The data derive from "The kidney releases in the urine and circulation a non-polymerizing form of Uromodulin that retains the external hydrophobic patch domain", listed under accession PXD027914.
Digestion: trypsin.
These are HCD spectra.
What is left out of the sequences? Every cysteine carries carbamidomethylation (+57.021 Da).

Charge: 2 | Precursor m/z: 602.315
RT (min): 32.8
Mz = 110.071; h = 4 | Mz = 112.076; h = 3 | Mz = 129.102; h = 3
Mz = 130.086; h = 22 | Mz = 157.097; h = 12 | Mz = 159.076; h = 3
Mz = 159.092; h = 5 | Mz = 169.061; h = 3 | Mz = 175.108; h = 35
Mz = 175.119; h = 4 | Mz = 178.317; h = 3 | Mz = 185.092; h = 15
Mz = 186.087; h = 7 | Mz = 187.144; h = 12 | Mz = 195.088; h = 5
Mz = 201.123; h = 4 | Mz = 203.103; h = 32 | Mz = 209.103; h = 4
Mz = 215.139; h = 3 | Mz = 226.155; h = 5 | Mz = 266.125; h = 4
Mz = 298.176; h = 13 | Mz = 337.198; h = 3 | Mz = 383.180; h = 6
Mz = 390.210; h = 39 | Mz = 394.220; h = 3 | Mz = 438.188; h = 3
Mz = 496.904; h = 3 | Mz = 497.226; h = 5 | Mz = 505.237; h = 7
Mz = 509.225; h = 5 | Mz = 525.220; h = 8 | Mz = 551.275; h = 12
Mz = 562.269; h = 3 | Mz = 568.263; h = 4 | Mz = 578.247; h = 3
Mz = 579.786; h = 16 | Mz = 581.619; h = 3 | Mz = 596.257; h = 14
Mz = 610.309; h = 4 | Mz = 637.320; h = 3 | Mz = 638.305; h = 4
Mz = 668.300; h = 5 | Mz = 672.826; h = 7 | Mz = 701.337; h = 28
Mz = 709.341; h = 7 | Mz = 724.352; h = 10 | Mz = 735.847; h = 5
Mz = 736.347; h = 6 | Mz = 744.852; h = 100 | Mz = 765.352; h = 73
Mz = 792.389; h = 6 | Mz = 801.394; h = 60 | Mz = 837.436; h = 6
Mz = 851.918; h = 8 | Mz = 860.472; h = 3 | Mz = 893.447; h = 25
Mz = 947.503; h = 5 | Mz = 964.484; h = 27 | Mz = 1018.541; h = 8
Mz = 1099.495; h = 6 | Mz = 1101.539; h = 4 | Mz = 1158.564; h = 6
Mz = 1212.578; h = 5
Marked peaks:
| m/z | ion |
|---|---|
| 860.472 | y8 |
| 947.503 | y9 +S |
| 1018.541 | y10 +A |
| 186.087 | b2 +GQ |
| 129.102 | y1-H2O |
| 130.086 | y1-NH3 |
| 201.123 | y2-NH3 |
| 169.061 | b2-NH3 |
Putative IDs:
1. GQASTAEEVLAK 90%
Elemental formula: C50H86N14O20 | Calculated mass: 1202.6143 Da | Intensity explained: 7% | Bonds covered: 3 of 11 | Order taken from the database: G1-Q2, T5-K12